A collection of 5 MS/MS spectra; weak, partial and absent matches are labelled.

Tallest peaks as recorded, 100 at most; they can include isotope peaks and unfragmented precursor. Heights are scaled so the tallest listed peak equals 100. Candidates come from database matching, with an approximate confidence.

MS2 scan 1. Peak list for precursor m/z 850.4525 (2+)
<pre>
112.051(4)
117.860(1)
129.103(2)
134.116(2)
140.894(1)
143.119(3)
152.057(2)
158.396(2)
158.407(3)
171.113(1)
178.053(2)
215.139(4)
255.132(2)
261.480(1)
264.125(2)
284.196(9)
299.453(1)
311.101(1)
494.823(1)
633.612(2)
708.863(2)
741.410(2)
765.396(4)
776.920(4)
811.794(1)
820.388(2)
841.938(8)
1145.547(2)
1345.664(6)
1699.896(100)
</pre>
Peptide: GILASIEQQNKGNKAE (confidence 0.90)
PTMs: none; Monoisotopic mass: 1698.8901 Da; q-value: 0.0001; Stretches of unproven order: G1-I2, S5-I6, E7-K14
Peaks accounted for:
y10 1145.547
y12 1345.664
y13 2+ 708.863
y14 2+ 765.396
b2 171.113
b3 284.196
b14 2+ 741.410
b15 2+ 776.920
a2 143.119
parent-NH3 2+ 841.938
parent 1699.896

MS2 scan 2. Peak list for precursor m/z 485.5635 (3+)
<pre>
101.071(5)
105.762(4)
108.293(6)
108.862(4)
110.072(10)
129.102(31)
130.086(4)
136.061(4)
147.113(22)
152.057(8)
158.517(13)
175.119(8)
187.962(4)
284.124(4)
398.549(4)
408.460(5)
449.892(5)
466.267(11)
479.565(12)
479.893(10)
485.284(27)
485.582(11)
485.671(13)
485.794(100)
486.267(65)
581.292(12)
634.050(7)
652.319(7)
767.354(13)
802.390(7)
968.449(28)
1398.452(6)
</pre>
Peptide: QDKTSQDADFTAK (confidence 0.90)
PTMs: none; Monoisotopic mass: 1453.6685 Da; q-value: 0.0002; Stretches of unproven order: Q1-Q6, D7-A8, F10-A12
Peaks accounted for:
y1 147.113
y4 466.267
y5 581.292
y7 767.354
y1-H2O 129.102
y1-NH3 130.086
a1 101.071
parent-H2O 3+ 479.565
parent-NH3 3+ 479.893

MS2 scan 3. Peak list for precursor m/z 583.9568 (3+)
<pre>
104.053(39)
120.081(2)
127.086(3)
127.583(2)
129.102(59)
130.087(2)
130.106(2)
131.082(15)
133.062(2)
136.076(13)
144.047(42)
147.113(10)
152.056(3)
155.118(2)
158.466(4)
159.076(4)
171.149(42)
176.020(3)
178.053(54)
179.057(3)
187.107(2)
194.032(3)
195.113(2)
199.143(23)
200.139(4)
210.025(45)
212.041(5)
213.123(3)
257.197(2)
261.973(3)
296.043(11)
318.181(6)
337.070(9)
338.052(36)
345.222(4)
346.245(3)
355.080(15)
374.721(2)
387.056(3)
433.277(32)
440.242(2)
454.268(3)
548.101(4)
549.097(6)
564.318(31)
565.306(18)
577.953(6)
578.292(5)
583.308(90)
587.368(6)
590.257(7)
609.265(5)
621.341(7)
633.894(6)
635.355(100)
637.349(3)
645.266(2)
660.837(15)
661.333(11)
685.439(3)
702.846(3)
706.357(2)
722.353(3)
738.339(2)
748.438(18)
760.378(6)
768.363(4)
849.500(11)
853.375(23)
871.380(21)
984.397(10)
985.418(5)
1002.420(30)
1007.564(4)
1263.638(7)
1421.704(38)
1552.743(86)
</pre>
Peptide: ETYKYADMLAMSAKK (confidence 0.99)
PTMs: none; Monoisotopic mass: 1748.8477 Da; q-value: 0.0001; Stretches of unproven order: E1-T2, Y3-D7
Peaks accounted for:
y1 147.113
y3 346.245
y4 433.277
y5 564.318
y6 635.355
y6 2+ 318.181
y7 748.438
y7 2+ 374.721
y8 2+ 440.242
y13 2+ 760.378
b7 871.380
b8 1002.420
b13 2+ 738.339
y1-H2O 129.102
y1-NH3 130.087
y2-H2O 257.197
b7-H2O 853.375
parent-H2O 3+ 577.953
immonium M 104.053
immonium Y 136.076
y1-H2O isotope 130.106
parent-H2O 3+ isotope 578.292

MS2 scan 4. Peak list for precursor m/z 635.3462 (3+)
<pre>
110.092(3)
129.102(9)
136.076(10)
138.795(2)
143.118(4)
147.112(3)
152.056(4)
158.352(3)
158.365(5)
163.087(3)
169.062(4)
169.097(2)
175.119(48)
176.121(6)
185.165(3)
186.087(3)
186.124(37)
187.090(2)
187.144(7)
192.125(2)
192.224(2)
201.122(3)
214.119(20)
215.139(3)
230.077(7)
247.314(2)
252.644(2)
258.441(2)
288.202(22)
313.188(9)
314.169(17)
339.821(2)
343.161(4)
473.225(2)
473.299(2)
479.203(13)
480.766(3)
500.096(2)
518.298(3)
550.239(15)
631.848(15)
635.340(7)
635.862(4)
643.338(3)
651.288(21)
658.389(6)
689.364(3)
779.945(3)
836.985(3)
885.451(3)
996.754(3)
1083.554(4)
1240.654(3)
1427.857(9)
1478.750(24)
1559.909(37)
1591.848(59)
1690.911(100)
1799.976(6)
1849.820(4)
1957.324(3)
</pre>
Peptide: NVVITDVNEYRLELAR (confidence 0.90)
PTMs: none; Monoisotopic mass: 1903.0163 Da; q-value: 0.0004; Stretches of unproven order: N1-V2, V7-A15
Peaks accounted for:
y1 175.119
y10 2+ 631.848
y11 2+ 689.364
y12 1478.750
y13 1591.848
y14 1690.911
b2 214.119
b3 313.188
a2 186.124
IT-CO internal 187.144
IT internal 215.139
ELA internal 314.169
VNE internal 343.161
immonium Y 136.076
y1 isotope 176.121

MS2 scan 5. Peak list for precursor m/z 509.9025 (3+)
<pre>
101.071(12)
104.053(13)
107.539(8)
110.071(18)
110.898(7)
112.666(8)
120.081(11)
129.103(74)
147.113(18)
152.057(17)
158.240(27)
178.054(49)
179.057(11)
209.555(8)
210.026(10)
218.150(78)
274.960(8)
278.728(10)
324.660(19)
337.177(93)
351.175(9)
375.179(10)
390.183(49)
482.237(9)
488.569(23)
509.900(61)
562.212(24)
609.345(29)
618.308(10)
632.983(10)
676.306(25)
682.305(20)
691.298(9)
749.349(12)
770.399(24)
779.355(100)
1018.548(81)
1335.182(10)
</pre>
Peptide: RM(+15.99)KGEMPSDFDAK (confidence 0.75); or RMKGEM(+15.99)PSDFDAK (confidence 0.10)
Too few site-determining ions to place the modification firmly.
Peaks accounted for, taking the likeliest candidate:
y1 147.113
y2 218.150
y6 682.305
y7 779.355
y7 2+ 390.183
b5 618.308
b6 749.349
b6 2+ 375.179
b12 2+ 691.298
y1-H2O 129.103
parent-CH4SO 3+ 488.569
parent 3+ 509.900
PSDFD internal 562.212
immonium M 104.053
immonium F 120.081

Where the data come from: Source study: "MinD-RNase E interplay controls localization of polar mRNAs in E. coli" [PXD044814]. Sample: Escherichia coli. The study asks which proteins localize E. coli mRNAs to the cell poles. Polar transcripts tagged with MS2 binding sites, or an untagged binding-site control, were expressed in a minicell-producing strain. Proteins bound to MS2-GFP were pulled down from purified minicells with anti-GFP and identified by LC-MS/MS. Digestion of the proteins employed trypsin. Instrument = Q Exactive Plus. Where isotope peaks gave a fragment's charge, it was converted to its singly charged m/z.